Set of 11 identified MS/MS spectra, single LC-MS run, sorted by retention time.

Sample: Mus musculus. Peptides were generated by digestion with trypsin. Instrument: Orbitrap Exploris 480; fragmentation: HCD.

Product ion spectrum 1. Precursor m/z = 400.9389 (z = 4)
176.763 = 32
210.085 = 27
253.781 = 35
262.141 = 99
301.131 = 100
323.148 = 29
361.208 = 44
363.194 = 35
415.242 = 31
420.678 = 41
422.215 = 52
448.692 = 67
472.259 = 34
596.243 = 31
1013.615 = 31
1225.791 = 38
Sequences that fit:
- YHQSGHEGVSSAVDK [90%]
Identified fragments: 262.141: y2, 301.131: b2, 361.208: y3, 448.692: b8 2+

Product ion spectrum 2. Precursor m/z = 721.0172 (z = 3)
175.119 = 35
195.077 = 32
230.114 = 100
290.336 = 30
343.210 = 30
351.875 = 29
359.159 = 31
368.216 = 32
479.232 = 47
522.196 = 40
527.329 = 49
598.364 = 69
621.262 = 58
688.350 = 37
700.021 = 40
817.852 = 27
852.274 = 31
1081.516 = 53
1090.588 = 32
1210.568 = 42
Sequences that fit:
- KQEFM(ox)SDTNLSEHAAIPAR [90%]
Identified fragments: 175.119: y1, 343.210: y3, 368.216: y7 2+, 527.329: y5, 598.364: y6, 817.852: b14 2+

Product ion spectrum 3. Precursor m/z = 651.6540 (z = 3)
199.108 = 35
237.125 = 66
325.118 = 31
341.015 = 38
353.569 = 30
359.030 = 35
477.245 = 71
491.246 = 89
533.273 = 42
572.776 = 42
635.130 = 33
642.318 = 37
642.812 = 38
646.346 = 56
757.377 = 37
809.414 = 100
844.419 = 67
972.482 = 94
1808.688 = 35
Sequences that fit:
- IRLGDSDSHYYISPSSR [90%]
Identified fragments: 491.246: b9 2+, 533.273: y5, 572.776: b10 2+, 646.346: y6, 757.377: b7, 809.414: y7, 844.419: b8, 972.482: y8

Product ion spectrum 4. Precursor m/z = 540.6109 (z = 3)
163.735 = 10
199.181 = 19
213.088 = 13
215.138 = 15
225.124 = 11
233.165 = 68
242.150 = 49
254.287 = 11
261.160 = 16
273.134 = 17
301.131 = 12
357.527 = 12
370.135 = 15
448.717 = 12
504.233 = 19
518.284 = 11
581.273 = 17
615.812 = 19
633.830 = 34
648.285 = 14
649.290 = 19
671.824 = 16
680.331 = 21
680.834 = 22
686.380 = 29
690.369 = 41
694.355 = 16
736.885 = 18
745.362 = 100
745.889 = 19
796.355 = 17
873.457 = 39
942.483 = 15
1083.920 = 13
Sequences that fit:
- FLEGNSVKPASWER [90%]
Identified fragments: 233.165: a2, 261.160: b2, 615.812: y11 2+, 671.824: y12-NH3 2+, 680.331: y12 2+, 680.834: y12 2+ 13C, 736.885: y13 2+, 745.362: y6, 873.457: y7

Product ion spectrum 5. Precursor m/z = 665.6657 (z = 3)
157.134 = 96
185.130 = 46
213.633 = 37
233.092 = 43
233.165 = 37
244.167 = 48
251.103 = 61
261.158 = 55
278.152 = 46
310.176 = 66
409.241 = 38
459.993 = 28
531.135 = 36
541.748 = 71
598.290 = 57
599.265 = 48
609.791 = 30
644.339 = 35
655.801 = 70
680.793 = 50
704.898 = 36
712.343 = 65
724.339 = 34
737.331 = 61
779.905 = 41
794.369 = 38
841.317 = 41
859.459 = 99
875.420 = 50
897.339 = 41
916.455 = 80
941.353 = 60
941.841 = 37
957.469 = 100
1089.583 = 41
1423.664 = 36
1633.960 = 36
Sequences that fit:
- YDGTTLRDGEHDLIVYK [90%]
Identified fragments: 251.103: a2, 310.176: y2, 409.241: y3, 680.793: b12 2+, 737.331: b13 2+, 779.905: y13 2+, 916.455: y16 2+

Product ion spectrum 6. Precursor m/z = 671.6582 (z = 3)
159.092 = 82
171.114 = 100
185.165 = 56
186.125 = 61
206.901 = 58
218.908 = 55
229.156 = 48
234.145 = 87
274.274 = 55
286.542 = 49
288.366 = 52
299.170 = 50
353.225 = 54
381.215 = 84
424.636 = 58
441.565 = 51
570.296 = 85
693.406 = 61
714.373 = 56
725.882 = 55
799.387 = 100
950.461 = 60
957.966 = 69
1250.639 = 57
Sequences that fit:
- VANMM(ox)AEGGKEWAQIFSK [85%]
- VANM(ox)MAEGGKEWAQIFSK [5%]
Identified fragments for the first candidate: 159.092: immonium W, 171.114: b2, 186.125: int(GK), 234.145: y2, 381.215: y3, 693.406: y6, 725.882: y13 2+, 799.387: y14 2+, 1250.639: y11

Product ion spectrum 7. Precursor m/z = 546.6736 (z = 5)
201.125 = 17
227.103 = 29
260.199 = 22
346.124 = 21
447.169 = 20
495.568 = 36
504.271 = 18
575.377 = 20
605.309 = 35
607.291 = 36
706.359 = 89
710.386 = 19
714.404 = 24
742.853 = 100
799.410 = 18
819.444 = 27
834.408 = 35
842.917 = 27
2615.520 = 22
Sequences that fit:
- KDTSNHFHVFVGDLSPEITTEDIK [90%]
Identified fragments: 201.125: int(LS), 227.103: b2-NH3, 260.199: y2, 346.124: int(TED), 447.169: int(TTED), 495.568: b13 3+, 504.271: y4, 605.309: y5, 607.291: b10 2+, 706.359: y6, 742.853: b13 2+, 819.444: y7, 834.408: b15-NH3 2+, 842.917: b15 2+

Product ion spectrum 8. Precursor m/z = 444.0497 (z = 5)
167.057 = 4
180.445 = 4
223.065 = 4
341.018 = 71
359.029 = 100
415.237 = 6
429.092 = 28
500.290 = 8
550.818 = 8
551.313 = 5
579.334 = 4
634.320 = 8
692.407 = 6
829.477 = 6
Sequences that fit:
- GVNLKDYLNVTAVHLFKER [90%]
Identified fragments: 415.237: y6 2+, 500.290: y8 2+, 550.818: y9 2+, 579.334: y4, 692.407: y5, 829.477: y6

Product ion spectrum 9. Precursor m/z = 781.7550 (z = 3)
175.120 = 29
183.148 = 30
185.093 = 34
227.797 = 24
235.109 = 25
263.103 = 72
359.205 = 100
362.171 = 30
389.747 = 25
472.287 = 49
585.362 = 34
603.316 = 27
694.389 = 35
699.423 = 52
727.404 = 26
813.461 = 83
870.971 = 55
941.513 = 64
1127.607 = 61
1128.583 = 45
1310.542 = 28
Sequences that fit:
- FDVQLKDLEKWQNNLLPSR [99%]
Identified fragments: 175.120: y1, 185.093: int(PS), 235.109: a2, 263.103: b2, 359.205: y3, 362.171: b3, 472.287: y4, 585.362: y5, 603.316: b5, 694.389: y17 3+, 699.423: y6, 813.461: y7, 870.971: y14 2+, 941.513: y8, 1127.607: y9

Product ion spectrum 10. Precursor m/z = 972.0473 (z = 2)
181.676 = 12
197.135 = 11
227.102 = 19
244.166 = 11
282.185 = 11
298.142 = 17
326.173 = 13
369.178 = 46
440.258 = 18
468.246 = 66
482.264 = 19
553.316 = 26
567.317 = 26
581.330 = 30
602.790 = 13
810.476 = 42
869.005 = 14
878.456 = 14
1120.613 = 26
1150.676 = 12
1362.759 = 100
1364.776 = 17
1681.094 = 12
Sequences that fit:
- VPEAAIPDVQLPEVQLPK [90%]
Identified fragments: 227.102: int(PE), 244.166: y2, 298.142: int(PEA), 326.173: b3, 369.178: int(PEAA), 468.246: b5, 482.264: int(PEAAI), 567.317: int(PEVQL), 581.330: b6, 810.476: y7, 1150.676: y10, 1362.759: y12

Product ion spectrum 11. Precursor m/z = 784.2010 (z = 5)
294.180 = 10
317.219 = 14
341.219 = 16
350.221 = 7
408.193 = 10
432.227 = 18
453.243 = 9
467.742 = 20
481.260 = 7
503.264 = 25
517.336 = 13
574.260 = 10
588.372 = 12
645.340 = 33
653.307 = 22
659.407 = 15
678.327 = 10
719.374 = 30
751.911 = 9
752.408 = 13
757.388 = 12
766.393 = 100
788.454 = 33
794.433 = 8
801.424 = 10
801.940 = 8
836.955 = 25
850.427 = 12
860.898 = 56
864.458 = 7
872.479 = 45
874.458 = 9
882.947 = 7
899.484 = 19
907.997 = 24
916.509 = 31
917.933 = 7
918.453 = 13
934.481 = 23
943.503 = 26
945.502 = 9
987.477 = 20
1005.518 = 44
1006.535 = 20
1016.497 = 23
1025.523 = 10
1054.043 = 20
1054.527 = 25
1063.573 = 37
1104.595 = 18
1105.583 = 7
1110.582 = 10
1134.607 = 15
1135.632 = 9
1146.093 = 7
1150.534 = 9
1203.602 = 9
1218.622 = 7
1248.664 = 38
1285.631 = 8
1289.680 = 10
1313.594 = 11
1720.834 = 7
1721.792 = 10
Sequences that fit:
- SQNKDALISFLREVAAAAPTLPFYYYHMPSMTGVK [90%]
Identified fragments: 408.193: int(PFY), 574.260: y14 3+, 719.374: y7, 751.911: b13 2+, 752.408: b13 2+ 13C, 757.388: b7, 801.424: b14 2+, 836.955: b15 2+, 850.427: y8, 860.898: y14 2+, 872.479: b16 2+, 899.484: b17-NH3 2+, 907.997: b17 2+, 943.503: b18 2+, 987.477: y9, 1016.497: y17 2+, 1150.534: y10, 1313.594: y11
Further peaks fit a co-eluting peptide: HLVMGDIPAAVNAFQEAASLLGK [z=3] - 317.219: y3, 350.221: b3, 481.260: b4, 517.336: y5, 588.372: y6, 653.307: b6, 659.407: y7, 766.393: b7, 788.454: y8, 916.509: y9, 934.481: b9, 1005.518: b10, 1063.573: y10, 1104.595: b11, 1248.664: y12